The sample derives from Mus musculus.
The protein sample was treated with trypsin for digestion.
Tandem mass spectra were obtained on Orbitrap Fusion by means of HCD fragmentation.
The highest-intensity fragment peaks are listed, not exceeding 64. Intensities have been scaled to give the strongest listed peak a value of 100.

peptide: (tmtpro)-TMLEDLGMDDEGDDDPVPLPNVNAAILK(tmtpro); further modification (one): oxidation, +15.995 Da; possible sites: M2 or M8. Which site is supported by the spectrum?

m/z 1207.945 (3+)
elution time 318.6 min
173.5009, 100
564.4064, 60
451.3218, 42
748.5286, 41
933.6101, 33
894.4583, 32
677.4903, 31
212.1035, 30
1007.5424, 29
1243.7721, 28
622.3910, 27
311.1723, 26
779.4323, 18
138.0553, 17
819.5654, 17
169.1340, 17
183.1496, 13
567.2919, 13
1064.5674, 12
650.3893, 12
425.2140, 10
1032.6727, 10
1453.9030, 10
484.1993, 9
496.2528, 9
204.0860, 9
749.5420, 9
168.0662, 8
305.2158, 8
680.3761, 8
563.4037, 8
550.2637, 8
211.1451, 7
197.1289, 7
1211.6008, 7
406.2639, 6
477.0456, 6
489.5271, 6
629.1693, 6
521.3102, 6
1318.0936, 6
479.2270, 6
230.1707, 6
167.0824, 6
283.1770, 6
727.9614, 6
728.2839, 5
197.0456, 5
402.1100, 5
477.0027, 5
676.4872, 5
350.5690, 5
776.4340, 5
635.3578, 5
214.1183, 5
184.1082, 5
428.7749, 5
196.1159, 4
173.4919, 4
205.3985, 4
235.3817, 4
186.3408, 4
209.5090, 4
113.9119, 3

Ion evidence (b4 at 779.4323, b5 at 894.4583 and b6 at 1007.5424) fits M8, not M2. It is on M8, making the peptide (tmtpro)-TMLEDLGM(ox)DDEGDDDPVPLPNVNAAILK(tmtpro).

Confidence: 99%
Fragment assignments: y2 564.4064; y1 451.3218; y4 748.5286; y6 933.6101; b5 894.4583; y3 677.4903; internal PN 212.1035; b6 1007.5424; y9 1243.7721; y9^2 622.3910; internal PNV 311.1723; b4 779.4323; y5 819.5654; internal PV-CO 169.1340; internal PL-CO 183.1496; internal PNVNAA 567.2919; b7 1064.5674; b3 650.3893; internal PNVN 425.2140; y7 1032.6727; y11 1453.9030; internal PNVNA 496.2528; tag ion 305.2158; internal PL 211.1451; internal PV 197.1289; b8 1211.6008; b1 406.2639; internal PLPNV 521.3102; internal PLPNVN 635.3578; internal NV 214.1183; internal PN-CO 184.1082